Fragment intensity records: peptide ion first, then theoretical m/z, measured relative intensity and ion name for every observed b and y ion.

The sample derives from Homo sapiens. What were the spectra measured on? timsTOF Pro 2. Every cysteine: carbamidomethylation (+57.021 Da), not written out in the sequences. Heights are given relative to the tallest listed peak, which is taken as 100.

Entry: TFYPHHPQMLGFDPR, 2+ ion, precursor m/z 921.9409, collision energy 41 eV
* 272.172 / 66 [y_2]
* 412.187 / 94 [b_3]
* 591.289 / 48 [y_5]
* 646.298 / 39 [b_5]
* 704.373 / 16 [y_6]
* 783.357 / 100 [b_6]
* 1060.524 / 58 [y_9]

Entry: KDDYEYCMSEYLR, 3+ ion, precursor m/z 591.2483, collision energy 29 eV
* 244.129 / 39 [b_2]
* 288.203 / 16 [y_2]
* 359.156 / 23 [b_3]
* 399.694 / 38 [y_6 2+]
* 407.666 / 38 [b_6 2+]
* 451.266 / 83 [y_3]
* 479.710 / 43 [y_7 2+]
* 522.219 / 28 [b_4]
* 553.202 / 20 [b_8 2+]
* 561.241 / 32 [y_8 2+]
* 580.309 / 30 [y_4]
* 596.718 / 8 [b_9 2+]
* 651.262 / 46 [b_5]
* 667.341 / 96 [y_5]
* 798.381 / 100 [y_6]
* 799.313 / 30 [b_12 2+]
* 814.325 / 48 [b_6]
* 958.412 / 23 [y_7]
* 974.356 / 19 [b_7]
* 1121.475 / 9 [y_8]

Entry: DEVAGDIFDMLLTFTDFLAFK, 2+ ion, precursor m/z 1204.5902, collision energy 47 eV
* 294.181 / 30 [y_2]
* 344.145 / 58 [b_3]
* 365.218 / 94 [y_3]
* 415.182 / 100 [b_4]
* 472.204 / 69 [b_5]
* 478.302 / 15 [y_4]
* 587.231 / 36 [b_6]
* 700.315 / 52 [b_7]
* 740.398 / 21 [y_6]
* 841.445 / 31 [y_7]
* 847.383 / 72 [b_8]
* 962.410 / 67 [b_9]
* 1206.535 / 43 [b_11]

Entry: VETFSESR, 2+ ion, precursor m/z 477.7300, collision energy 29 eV
* 229.118 / 7 [b_2]
* 262.151 / 17 [y_2]
* 330.166 / 15 [b_3]
* 391.194 / 13 [y_3]
* 478.226 / 79 [y_4]
* 625.294 / 61 [y_5]
* 693.309 / 15 [b_6]
* 726.342 / 100 [y_6]
* 855.384 / 26 [y_7]

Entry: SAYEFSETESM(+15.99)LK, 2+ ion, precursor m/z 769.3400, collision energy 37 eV
* 260.197 / 28 [y_2]
* 322.140 / 65 [b_3]
* 407.232 / 28 [y_3]
* 451.182 / 83 [b_4]
* 494.264 / 45 [y_4]
* 598.251 / 58 [b_5]
* 623.307 / 85 [y_5]
* 685.283 / 27 [b_6]
* 724.355 / 100 [y_6]
* 814.325 / 31 [b_7]
* 853.397 / 38 [y_7]
* 940.429 / 14 [y_8]
* 1087.498 / 64 [y_9]
* 1216.540 / 12 [y_10]

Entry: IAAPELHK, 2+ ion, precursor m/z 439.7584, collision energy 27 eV
* 256.166 / 9 [b_3]
* 284.172 / 37 [y_2]
* 397.256 / 19 [y_3]
* 482.261 / 21 [b_5]
* 526.298 / 16 [y_4]
* 623.351 / 100 [y_5]
* 694.388 / 23 [y_6]
* 765.425 / 33 [y_7]

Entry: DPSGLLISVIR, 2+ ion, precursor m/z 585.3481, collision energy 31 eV
* 213.087 / 38 [b_2]
* 300.119 / 45 [b_3]
* 357.140 / 43 [b_4]
* 387.271 / 58 [y_3]
* 470.225 / 50 [b_5]
* 474.303 / 43 [y_4]
* 583.309 / 50 [b_6]
* 587.388 / 98 [y_5]
* 696.393 / 11 [b_7]
* 700.472 / 100 [y_6]
* 813.556 / 25 [y_7]
* 870.577 / 34 [y_8]
* 882.493 / 12 [b_9]
* 957.609 / 40 [y_9]

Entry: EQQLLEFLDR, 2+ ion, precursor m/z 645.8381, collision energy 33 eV
* 386.167 / 100 [b_3]
* 403.230 / 59 [y_3]
* 499.251 / 34 [b_4]
* 550.298 / 81 [y_4]
* 679.341 / 52 [y_5]
* 792.425 / 16 [y_6]
* 905.509 / 60 [y_7]
* 1033.568 / 36 [y_8]

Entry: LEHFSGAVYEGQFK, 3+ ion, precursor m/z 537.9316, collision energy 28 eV
* 294.181 / 22 [y_2]
* 380.193 / 26 [b_3]
* 386.187 / 31 [y_6 2+]
* 421.214 / 30 [b_8 2+]
* 422.240 / 5 [y_3]
* 479.261 / 47 [y_4]
* 527.261 / 7 [b_4]
* 608.304 / 16 [y_5]
* 614.293 / 21 [b_5]
* 671.315 / 17 [b_6]
* 685.330 / 25 [y_12 2+]
* 742.352 / 100 [b_7]
* 771.367 / 24 [y_6]
* 841.420 / 17 [b_8]
* 870.436 / 5 [y_7]
* 941.473 / 10 [y_8]